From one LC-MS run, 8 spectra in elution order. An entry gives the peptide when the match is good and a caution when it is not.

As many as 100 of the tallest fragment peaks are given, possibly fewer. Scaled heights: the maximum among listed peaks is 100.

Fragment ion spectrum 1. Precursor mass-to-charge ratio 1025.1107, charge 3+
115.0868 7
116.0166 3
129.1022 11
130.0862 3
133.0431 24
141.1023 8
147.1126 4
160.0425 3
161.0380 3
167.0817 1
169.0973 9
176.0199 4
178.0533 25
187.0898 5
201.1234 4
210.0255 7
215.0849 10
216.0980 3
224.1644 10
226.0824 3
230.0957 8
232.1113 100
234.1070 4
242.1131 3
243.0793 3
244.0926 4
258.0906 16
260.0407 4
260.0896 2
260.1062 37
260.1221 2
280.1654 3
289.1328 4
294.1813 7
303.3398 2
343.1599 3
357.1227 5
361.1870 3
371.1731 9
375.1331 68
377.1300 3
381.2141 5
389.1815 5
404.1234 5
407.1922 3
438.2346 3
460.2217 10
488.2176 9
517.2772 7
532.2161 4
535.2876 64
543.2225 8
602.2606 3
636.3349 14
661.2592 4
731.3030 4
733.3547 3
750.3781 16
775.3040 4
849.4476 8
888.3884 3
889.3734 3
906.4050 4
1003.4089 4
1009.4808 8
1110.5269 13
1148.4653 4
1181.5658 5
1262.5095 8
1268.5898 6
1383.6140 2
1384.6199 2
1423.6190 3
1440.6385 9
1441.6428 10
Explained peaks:
y1	147.1126
y2	294.1813
y3	381.2141
y4	438.2346
y5	535.2876
y6	636.3349
y7	750.3781
y8	849.4476
y9	1009.4808
y10	1110.5269
y11	1181.5658
y12	1268.5898
y13	1383.6140
y14	1440.6385
b2	260.1062
b3	375.1331
b4	488.2176
b5	602.2606
b6	731.3030
b9	1148.4653
b10	1262.5095
y1-H2O	129.1022
y1-NH3	130.0862
y5-H2O	517.2772
y7-NH3	733.3547
y14-NH3	1423.6190
b3-H2O	357.1227
a1	133.0431
a2	232.1113
a4	460.2217
int NT	216.0980
int NE-H2O	226.0824
int PC[+57.0215]-CO	230.0957
int PGS	242.1131
int NE	244.0926
int PC[+57.0215]	258.0906
int GDS	260.0896
int SAT	260.1221
int C[+57.0215]K	289.1328
int DIN	343.1599
int PC[+57.0215]L	371.1731
int PGSF	389.1815
int NEC[+57.0215]	404.1234
int NEC[+57.0215]K	532.2161
int PC[+57.0215]LGD	543.2225
y13 iso1	1384.6199
y14 iso1	1441.6428
Best candidate: C[+57.0215]VDINEC[+57.0215]KENPC[+57.0215]LGDSATC[+57.0215]VNTPGSFK selected as M+1, probability 99%

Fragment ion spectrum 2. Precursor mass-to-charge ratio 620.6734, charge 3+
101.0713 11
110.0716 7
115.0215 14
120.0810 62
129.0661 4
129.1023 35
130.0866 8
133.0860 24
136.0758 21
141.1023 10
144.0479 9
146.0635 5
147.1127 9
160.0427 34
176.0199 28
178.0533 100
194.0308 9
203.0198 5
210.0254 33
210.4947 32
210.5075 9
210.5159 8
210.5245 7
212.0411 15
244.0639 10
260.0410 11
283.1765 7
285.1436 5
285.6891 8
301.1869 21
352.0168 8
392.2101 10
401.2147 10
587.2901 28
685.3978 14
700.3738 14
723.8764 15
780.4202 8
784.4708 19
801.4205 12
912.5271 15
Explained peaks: none
Best candidate: no confident match

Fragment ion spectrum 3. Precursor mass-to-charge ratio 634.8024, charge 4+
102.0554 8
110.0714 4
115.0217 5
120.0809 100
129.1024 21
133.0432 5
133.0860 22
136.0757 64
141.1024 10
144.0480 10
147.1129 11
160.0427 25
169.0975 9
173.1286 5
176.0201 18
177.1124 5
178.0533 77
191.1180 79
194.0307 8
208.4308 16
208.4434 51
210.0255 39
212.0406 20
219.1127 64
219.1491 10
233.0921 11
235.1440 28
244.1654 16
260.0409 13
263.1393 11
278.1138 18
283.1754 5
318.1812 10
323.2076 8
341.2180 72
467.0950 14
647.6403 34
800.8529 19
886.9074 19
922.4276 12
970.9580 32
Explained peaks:
y1	147.1129
y2	244.1654
y3	341.2180
y15++	886.9074
y16++	922.4276
y17++	970.9580
y17+++	647.6403
b2	219.1127
b3	318.1812
y1-H2O	129.1024
y3-H2O	323.2076
a2	191.1180
int PA-CO	141.1024
int PA	169.0975
int VY-CO	235.1440
int VY	263.1393
int YN	278.1138
immonium E	102.0554
immonium H	110.0714
immonium F	120.0809
immonium C(cam)	133.0432
immonium Y	136.0757
Best candidate: AFVYNPAYENARGPHC[+57.0215]EFAPPK selected as M+1, probability 90%

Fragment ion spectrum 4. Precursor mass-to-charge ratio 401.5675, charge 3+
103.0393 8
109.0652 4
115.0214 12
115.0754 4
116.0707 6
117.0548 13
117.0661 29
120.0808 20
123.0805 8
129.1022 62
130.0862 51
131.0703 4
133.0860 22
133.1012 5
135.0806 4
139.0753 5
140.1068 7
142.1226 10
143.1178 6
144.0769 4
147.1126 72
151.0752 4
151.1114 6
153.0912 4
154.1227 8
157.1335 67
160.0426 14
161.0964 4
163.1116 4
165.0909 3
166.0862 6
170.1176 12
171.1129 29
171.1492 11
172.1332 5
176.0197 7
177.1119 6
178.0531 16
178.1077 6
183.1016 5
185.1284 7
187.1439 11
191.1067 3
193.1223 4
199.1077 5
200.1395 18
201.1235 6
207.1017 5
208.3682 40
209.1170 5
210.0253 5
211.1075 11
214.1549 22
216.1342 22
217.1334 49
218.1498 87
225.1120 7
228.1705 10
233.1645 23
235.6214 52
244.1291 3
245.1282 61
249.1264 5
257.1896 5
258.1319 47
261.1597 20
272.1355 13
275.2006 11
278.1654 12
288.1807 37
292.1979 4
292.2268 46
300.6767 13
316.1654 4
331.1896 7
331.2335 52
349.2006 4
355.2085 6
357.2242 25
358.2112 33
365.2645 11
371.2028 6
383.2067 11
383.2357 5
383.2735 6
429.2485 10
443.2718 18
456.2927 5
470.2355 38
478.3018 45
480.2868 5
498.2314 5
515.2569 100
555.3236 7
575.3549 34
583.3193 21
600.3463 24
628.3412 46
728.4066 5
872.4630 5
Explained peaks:
y1	147.1126
y2	218.1498
y3	331.2335
y4	478.3018
y5	575.3549
y5++	288.1807
y8++	480.2868
b2	244.1291
b4	515.2569
b4++	258.1319
b5	628.3412
b7	872.4630
y1-H2O	129.1022
y1-NH3	130.0862
y2-H2O	200.1395
y2-NH3	201.1235
b3-NH3	383.2067
b4-NH3	498.2314
b4-H2O++	249.1264
a1	117.0661
a2	216.1342
a5	600.3463
int LPF	358.2112
int VRD	371.2028
int PFLA	429.2485
immonium F	120.0808
Best candidate: [+57.0215]-SVRDLPFLAK, probability 75%; alternatively anything else, probability 25%

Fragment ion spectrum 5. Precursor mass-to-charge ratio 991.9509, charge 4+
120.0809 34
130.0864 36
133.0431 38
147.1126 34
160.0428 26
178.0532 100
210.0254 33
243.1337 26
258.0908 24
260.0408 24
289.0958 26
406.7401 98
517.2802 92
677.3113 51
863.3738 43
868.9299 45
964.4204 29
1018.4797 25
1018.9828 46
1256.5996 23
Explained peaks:
y1	147.1126
y4	517.2802
y5	677.3113
y7	863.3738
y8	964.4204
b7++	406.7401
b17++	868.9299
b20++	1018.4797
y1-NH3	130.0864
int LE	243.1337
int C[+57.0215]P	258.0908
int C[+57.0215]Q	289.0958
immonium F	120.0809
immonium C(cam)	133.0431
b20++ iso1	1018.9828
Best candidate: RSRDILAPAGPGGAEC[+57.0215]QPSDFSQLEAC[+57.0215]QTADC[+57.0215]PC[+57.0215]IK selected as M+2, probability 35%; alternatively RSRDILAPAGPGGAEC[+57.0215]QPSDFSQ[+0.9840]LEAC[+57.0215]QTADC[+57.0215]PC[+57.0215]IK selected as M+1, probability 20%; alternatively anything else, probability 45%
Deamidation and a 13C precursor both add about 1 Da.

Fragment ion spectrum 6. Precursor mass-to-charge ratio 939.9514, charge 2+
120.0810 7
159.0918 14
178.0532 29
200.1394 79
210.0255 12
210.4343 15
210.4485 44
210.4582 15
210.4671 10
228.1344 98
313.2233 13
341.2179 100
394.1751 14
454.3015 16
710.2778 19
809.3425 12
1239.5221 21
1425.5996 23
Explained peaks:
y3	394.1751
y6	710.2778
y7	809.3425
y11	1239.5221
y12	1425.5996
b2	228.1344
b3	341.2179
b4	454.3015
a2	200.1394
a3	313.2233
immonium W	159.0918
Best candidate: NILIWSVDEVSNN[+0.9840]C[+57.0215]SK, probability 75%; alternatively NILIWSVDEVSN[+0.9840]NC[+57.0215]SK, probability 15%
The peaks do not settle the modification site.

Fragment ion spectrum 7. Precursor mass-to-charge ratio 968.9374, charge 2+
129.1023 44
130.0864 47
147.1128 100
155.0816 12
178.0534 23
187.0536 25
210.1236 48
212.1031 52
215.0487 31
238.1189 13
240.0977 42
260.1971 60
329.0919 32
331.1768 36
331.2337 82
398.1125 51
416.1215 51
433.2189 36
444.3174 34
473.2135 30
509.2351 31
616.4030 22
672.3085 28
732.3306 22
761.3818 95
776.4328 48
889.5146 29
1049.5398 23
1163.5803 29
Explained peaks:
y1	147.1128
y2	260.1971
y3	331.2337
y4	444.3174
y6	616.4030
y7	776.4328
y8	889.5146
y9	1049.5398
y10	1163.5803
y14++	761.3818
b2	215.0487
b3	329.0919
b4	416.1215
y1-H2O	129.1023
y1-NH3	130.0864
b4-H2O	398.1125
a2	187.0536
int PG	155.0816
int PGG	212.1031
int PGGFN	473.2135
Best candidate: C[+39.9949]ANSPGGFNC[+57.0215]LC[+57.0215]TALAIK, probability 75%; alternatively anything else, probability 25%

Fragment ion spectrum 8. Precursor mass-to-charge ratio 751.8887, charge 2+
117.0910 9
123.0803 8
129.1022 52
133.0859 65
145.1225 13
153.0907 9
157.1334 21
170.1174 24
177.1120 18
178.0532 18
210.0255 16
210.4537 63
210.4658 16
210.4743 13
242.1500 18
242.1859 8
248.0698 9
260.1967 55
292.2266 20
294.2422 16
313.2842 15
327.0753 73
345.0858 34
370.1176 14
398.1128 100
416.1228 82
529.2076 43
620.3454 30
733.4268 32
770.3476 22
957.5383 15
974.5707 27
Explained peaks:
y2	260.1967
y5	620.3454
y6	733.4268
y8	974.5707
b4	345.0858
b5	416.1228
b6	529.2076
b8	770.3476
y2-H2O	242.1859
y8-NH3	957.5383
b4-H2O	327.0753
b5-H2O	398.1128
int IQ	242.1500
int SC[+57.0215]	248.0698
Best candidate: C[+39.9949]GGSAIQILSC[+57.0215]IKL, probability 20%; alternatively C[+39.9949]GGSAIQIISC[+57.0215]IKL, probability 20%; alternatively anything else, probability 60%
The sequence fits with Ile and with Leu.

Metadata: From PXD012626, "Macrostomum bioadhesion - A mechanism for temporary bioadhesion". Source organism: Macrostomum lignano. Conditions of this sample: strain: DV1; material: adhesive footprints. The protease used was trypsin. Run on Q Exactive, fragmented with HCD.